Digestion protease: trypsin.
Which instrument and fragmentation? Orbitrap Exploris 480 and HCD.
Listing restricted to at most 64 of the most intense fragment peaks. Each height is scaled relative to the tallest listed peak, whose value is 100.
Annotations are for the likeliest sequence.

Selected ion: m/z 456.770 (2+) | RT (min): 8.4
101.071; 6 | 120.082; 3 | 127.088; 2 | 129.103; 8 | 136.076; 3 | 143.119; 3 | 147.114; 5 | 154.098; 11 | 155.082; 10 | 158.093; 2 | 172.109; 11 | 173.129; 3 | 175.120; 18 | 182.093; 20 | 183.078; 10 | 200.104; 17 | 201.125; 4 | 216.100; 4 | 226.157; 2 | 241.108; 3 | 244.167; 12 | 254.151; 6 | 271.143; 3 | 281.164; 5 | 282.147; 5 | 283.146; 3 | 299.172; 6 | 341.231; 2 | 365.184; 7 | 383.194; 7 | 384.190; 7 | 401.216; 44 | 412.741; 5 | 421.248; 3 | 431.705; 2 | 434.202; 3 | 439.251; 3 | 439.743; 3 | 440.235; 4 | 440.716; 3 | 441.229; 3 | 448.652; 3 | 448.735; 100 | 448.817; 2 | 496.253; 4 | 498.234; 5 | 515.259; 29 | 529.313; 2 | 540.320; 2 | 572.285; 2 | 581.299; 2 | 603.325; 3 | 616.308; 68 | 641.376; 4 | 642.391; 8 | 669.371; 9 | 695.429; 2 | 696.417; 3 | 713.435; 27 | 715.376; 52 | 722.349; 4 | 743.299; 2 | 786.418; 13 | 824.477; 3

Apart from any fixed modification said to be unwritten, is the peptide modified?
The answer is no.

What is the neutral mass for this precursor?
The m/z less the proton mass (1.00728), all multiplied by 2, is 911.525 Da.

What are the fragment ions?
y1 147.114; y2 244.167; y4 529.313; y5 642.391; y6 713.435; y7 2+ 421.248; b2 200.104; b3 271.143; b6 669.371; y1-H2O 129.103; y2-H2O 226.157; y6-H2O 695.429; y6-NH3 696.417; y7-NH3 824.477; y7-NH3 2+ 412.741; b2-H2O 182.093; b2-NH3 183.078; a2 172.109; a6 641.376; internal ALR 341.231; immonium Q 101.071

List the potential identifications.
AQALREPK (confidence 0.99)
Likely interfering peptide: QAVTNPER (2+), giving y1 175.120; b3 299.172; y3 401.216; y4 515.259; y5 616.308; y6 715.376; y7 786.418